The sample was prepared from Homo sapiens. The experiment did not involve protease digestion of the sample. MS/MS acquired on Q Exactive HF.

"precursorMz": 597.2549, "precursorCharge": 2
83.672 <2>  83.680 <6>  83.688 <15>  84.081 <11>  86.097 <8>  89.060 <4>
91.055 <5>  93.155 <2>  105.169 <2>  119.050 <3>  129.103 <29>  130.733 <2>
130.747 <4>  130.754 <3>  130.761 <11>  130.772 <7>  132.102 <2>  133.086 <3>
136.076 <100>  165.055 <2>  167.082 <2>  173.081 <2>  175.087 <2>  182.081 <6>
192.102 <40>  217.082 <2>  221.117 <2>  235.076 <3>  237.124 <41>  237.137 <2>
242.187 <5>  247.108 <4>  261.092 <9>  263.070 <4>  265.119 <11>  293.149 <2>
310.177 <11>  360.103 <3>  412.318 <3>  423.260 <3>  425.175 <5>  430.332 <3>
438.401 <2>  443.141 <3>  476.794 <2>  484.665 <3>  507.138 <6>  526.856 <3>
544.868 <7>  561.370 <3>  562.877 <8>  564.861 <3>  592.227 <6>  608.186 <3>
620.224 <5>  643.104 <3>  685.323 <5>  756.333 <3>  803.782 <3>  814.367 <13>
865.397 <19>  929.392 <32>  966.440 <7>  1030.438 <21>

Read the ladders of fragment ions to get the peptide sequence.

The precursor m/z of 597.2549 at charge 2+ translates to a neutral mass of 1192.495 Da.

Starting from water plus a proton (19.018), the y series reads from the C-terminus:
y1 182.081: +163.063 = Y
y2 310.177: +128.096 = K
y3 423.260: +113.083 = L/I
y5 685.323: +262.063 = a gap, perhaps D + M(+15.99), or M + M
y6 814.367: +129.044 = E
y7 929.392: +115.025 = D
y8 1030.438: +101.046 = T
From the last y ion up to MH+: 163.06 = Y

So far the sequence reads YTDE<gap 262.063>LKY, with masses in place of the unread parts. Mass does not tell L from I, so L stands for either.

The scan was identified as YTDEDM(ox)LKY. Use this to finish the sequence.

Gap 262.063 -> DM(ox) (262.062)
Total: 1192.496 Da calculated, 1192.495 Da from the precursor.

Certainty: 0.99
Ions assigned:
* 182.08 = y1
* 310.18 = y2
* 423.26 = y3
* 685.32 = y5
* 814.37 = y6
* 929.39 = y7
* 1030.44 = y8
* 265.12 = b2
* 293.15 = y2-NH3
* 865.40 = y7-CH4SO
* 966.44 = y8-CH4SO
* 247.11 = b2-H2O
* 237.12 = a2
* 217.08 = internal TD
* 235.08 = internal DM(ox)-CO
* 242.19 = internal LK
* 263.07 = internal DM(ox)
* 360.10 = internal DED
* 507.14 = internal DEDM(ox)
* 84.08 = K-NH3 immonium
* 86.10 = L/I immonium
* 136.08 = Y immonium